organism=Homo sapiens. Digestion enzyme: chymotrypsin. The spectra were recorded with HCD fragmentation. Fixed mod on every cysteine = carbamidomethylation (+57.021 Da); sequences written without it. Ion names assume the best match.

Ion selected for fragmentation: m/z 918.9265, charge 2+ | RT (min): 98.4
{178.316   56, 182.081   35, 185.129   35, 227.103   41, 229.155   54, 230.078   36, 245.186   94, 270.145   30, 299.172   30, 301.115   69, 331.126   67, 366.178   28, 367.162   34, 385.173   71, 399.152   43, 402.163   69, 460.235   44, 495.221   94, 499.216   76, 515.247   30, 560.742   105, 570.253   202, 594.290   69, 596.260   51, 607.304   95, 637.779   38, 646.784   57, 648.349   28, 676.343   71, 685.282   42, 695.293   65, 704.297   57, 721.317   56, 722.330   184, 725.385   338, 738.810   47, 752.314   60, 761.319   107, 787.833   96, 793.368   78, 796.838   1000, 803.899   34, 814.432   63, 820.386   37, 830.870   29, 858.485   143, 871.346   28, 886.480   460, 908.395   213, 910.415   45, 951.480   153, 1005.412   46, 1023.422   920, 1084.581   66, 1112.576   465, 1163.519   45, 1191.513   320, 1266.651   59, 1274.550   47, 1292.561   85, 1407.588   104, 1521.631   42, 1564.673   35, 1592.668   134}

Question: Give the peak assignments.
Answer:
* 245.186 = y2 +LL
* 814.432 = y8
* 460.235 = b4
* 607.304 = b5 +F
* 722.330 = b6 +D
* 793.368 = b7 +A
* 908.395 = b8 +D
* 1023.422 = b9 +D
* 560.742 = b10++ +P
* 1191.513 = b11 +A
* 596.260 = b11++
* 1292.561 = b12 +T
* 646.784 = b12++
* 1407.588 = b13 +D
* 704.297 = b13++
* 1521.631 = b14 +N
* 761.319 = b14++
* 1592.668 = b15 +A
* 796.838 = b15++
* 1005.412 = b9-H2O
* 1274.550 = b12-H2O
* 637.779 = b12-H2O++
* 695.293 = b13-H2O++
* 752.314 = b14-H2O++
* 787.833 = b15-H2O++
* 1163.519 = a11
* 1564.673 = a15
* 910.415 = precursor-NH3++
* 185.129 = internal AL
* 230.078 = internal DN
* 270.145 = internal PAT
* 299.172 = internal NAL
* 301.115 = internal DNA
* 331.126 = internal TDN
* 385.173 = internal DPAT
* 399.152 = internal ADDP
* 402.163 = internal ATDN
* 499.216 = internal PATDN
* 570.253 = internal PATDNA

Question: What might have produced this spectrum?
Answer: RMTAFDADDPATDNALL
Est. probability: 0.99

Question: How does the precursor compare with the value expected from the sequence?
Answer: The mass error is +1.3 ppm, as the calculated m/z is 918.9253.

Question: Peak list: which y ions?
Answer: y2 and y8.